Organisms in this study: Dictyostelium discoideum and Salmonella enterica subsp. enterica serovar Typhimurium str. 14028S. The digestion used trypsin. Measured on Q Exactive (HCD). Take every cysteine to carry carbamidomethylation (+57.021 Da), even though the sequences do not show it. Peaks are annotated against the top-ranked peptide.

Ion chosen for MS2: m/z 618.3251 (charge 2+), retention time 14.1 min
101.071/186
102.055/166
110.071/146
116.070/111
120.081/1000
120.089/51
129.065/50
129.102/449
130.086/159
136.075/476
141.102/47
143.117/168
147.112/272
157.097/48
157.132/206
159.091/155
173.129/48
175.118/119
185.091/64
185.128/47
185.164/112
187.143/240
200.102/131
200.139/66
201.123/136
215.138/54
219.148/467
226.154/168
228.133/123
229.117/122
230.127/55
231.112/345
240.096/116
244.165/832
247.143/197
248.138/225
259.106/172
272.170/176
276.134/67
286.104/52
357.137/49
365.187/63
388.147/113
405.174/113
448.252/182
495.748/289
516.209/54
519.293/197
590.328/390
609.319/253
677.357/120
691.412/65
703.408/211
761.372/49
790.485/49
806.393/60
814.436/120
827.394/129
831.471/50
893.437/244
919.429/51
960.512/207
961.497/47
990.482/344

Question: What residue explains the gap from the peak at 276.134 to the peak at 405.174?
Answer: Subtraction gives 129.040, which matches the residue mass of glutamate (E) (129.043).

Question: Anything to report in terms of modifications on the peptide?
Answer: No modification to report.

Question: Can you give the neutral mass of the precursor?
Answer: By the relation M = (m/z − 1.00728) × 2, M is 1234.636 Da.

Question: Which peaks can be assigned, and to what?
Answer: a1 at 101.071; imm E at 102.055; imm F at 120.081; AG internal at 129.065; y1-H2O at 129.102; y1-NH3 at 130.086; y1 at 147.112; IA-CO internal at 157.132; IA internal at 185.128; AAG internal at 200.102; y2-H2O at 226.154; y2 at 244.165; a2 at 248.138; b2-NH3 at 259.106; b2 at 276.134; b3-NH3 at 388.147; b3 at 405.174; y4 at 448.252; b4-NH3 at 516.209; y5 at 519.293; y6 at 590.328; p-H2O++ at 609.319; y7 at 703.408; y8-NH3 at 814.436; b8-H2O at 827.394; y8 at 831.471; y9 at 960.512

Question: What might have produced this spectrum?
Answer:
- QFEQIAAGFPK | confident

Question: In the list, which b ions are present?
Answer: b2 and b3.

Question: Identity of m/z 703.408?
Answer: m/z 703.408, ion y7, the last 7 residues (IAAGFPK), charge 1+.

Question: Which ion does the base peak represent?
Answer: m/z 120.081 is imm F: the immonium ion of phenylalanine.